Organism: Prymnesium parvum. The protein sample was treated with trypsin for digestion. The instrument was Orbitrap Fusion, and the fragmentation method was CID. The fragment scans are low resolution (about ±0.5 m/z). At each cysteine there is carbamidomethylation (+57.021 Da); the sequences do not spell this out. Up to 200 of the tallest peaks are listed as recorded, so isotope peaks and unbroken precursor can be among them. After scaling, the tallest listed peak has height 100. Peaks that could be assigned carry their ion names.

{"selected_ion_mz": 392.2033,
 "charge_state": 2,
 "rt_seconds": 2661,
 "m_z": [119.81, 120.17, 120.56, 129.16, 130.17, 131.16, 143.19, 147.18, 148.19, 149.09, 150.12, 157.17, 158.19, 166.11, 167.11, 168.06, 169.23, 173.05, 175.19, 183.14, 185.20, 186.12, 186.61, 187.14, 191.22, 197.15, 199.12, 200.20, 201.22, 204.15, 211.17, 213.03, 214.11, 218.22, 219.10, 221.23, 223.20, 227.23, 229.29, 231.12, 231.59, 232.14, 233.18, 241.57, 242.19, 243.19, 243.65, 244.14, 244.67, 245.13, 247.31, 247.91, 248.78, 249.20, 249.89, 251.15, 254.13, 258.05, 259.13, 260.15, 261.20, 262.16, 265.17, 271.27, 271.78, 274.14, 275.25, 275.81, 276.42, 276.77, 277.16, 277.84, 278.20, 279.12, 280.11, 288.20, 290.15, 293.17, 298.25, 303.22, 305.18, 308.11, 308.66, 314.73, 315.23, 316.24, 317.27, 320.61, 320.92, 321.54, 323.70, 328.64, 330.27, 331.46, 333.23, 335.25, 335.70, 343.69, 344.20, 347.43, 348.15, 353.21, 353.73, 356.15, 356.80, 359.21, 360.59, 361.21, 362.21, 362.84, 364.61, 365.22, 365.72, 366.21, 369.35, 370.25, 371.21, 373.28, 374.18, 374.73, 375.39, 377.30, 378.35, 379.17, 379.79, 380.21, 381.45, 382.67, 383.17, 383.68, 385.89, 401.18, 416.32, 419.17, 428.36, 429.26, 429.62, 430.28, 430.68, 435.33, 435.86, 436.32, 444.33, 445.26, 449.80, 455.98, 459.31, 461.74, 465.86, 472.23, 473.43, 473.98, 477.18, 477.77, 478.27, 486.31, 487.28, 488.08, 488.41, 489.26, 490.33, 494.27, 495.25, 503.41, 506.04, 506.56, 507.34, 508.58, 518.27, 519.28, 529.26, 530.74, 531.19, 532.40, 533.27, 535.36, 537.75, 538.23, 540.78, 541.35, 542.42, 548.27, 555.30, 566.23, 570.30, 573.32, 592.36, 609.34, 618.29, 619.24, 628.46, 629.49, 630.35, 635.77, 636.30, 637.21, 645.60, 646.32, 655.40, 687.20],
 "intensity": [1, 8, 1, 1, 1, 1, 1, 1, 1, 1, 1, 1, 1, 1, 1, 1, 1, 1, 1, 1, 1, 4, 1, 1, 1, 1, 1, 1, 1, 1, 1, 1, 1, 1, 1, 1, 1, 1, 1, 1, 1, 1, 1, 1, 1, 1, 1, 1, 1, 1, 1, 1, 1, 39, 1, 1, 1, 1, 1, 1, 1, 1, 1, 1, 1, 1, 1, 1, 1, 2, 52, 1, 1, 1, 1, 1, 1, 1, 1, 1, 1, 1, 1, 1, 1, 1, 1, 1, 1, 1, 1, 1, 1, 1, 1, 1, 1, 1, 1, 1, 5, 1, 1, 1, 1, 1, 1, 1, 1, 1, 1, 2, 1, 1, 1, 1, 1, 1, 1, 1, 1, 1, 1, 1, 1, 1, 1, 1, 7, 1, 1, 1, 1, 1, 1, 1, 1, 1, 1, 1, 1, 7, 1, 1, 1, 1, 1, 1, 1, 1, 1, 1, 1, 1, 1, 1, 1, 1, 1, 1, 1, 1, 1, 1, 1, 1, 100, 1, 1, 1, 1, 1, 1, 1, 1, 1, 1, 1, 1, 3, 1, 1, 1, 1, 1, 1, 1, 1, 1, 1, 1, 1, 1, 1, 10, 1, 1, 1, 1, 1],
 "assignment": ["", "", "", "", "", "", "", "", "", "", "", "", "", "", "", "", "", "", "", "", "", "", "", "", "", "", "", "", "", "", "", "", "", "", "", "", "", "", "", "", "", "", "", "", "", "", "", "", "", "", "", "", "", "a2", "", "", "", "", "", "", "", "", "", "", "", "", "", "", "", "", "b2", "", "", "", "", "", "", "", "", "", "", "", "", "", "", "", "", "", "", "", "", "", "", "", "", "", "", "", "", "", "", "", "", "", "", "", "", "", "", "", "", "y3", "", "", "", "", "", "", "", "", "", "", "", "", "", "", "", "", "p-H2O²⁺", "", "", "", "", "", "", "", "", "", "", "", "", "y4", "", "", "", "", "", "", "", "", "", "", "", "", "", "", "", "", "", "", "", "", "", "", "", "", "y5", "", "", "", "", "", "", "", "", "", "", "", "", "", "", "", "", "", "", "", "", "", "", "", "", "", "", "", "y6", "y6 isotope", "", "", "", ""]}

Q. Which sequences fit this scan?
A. FEAAFAK
Confidence in the match: confident
Other candidates: none in contention

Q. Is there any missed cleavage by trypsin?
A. No missed cleavages.

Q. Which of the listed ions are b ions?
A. b2.

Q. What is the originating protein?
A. Adenosylhomocysteinase (AB1Y20_009374, A0AB34K0J3), residues 153 to 159.

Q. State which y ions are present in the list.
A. y3, y4, y5 and y6.